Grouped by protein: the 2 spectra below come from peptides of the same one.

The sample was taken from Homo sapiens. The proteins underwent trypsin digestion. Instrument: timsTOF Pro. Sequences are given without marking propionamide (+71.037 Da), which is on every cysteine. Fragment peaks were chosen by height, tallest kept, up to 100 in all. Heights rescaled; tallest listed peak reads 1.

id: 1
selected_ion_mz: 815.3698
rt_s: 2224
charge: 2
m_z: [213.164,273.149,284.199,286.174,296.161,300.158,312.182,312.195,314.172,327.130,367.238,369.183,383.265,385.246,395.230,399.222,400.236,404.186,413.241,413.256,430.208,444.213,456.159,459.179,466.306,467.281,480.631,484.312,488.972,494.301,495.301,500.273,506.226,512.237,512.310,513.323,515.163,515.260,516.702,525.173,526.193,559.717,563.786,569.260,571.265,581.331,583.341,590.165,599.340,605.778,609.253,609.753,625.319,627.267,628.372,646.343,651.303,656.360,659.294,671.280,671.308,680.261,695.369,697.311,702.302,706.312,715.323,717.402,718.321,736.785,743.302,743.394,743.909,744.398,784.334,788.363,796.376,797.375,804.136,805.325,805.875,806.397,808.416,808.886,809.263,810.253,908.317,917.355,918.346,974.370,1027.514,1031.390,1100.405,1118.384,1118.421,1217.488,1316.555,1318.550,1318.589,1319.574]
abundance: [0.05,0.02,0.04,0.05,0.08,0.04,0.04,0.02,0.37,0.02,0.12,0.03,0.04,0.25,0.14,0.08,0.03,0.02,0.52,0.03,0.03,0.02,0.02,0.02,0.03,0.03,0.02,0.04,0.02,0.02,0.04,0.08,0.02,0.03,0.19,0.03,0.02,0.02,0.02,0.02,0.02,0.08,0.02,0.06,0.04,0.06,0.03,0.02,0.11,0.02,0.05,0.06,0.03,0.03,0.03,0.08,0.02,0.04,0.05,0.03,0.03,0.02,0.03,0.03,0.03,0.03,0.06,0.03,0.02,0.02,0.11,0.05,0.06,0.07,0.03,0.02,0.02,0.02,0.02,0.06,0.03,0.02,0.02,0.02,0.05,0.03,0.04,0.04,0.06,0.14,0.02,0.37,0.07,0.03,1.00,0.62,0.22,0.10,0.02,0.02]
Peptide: EALVVSGGCCGSDYK
Conf.: 0.99
Peaks accounted for:
512.237: y4
569.260: y5
743.302: y6
917.355: y7
459.179: y7^2
974.370: y8
1031.390: y9
1118.421: y10
559.717: y10^2
1217.488: y11
609.253: y11^2
1316.555: y12
715.323: y13^2
314.172: b3
413.241: b4
512.310: b5
599.340: b6
656.360: b7
1100.405: y10-H2O
706.312: y13-H2O^2
296.161: b3-H2O
395.230: b4-H2O
494.301: b5-H2O
581.331: b6-H2O
695.369: b8-H2O
286.174: a3
385.246: a4
484.312: a5
284.199: internal-ALV
383.265: internal-ALVV
609.753: y11^2 isotope

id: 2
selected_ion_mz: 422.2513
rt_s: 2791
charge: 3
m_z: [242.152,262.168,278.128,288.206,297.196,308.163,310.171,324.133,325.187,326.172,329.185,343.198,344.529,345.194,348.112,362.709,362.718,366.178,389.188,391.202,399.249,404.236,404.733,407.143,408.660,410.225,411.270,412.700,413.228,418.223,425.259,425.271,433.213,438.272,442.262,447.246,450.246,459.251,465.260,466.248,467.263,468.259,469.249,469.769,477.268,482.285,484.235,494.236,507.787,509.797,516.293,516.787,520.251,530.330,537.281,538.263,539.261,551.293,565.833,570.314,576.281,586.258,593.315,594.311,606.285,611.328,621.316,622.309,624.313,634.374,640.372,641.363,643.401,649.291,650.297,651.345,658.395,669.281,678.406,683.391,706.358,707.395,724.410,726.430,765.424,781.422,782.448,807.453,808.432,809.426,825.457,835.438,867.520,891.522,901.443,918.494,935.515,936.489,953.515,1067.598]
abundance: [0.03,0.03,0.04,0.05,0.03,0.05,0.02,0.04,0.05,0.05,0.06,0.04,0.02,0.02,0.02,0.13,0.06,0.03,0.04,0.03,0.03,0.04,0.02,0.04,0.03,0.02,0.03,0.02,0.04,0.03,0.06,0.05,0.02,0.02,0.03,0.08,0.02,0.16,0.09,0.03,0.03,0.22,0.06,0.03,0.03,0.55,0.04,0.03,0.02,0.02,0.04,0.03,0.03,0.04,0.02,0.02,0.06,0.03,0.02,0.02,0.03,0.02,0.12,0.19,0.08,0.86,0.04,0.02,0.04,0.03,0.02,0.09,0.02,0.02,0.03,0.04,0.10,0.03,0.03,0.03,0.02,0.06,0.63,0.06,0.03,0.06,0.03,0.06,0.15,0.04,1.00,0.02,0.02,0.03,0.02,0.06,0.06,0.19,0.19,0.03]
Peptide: VVLQTLEGHLR
Conf.: 0.99
Peaks accounted for:
288.206: y2
425.259: y3
482.285: y4
611.328: y5
724.410: y6
362.709: y6^2
825.457: y7
413.228: y7^2
953.515: y8
477.268: y8^2
465.260: y4-NH3
593.315: y5-H2O
594.311: y5-NH3
707.395: y6-NH3
807.453: y7-H2O
808.432: y7-NH3
935.515: y8-H2O
936.489: y8-NH3
468.259: y8-H2O^2
242.152: internal-LQ
325.187: internal-LQT-H2O
343.198: internal-LQT

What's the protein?
Flotillin-2 (FLOT2, Q14254).

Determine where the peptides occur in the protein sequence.
EALVVSGGCCGSDYK (11-25), VVLQTLEGHLR (102-112).

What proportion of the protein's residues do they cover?
Out of 428 residues, 26; that is 6%.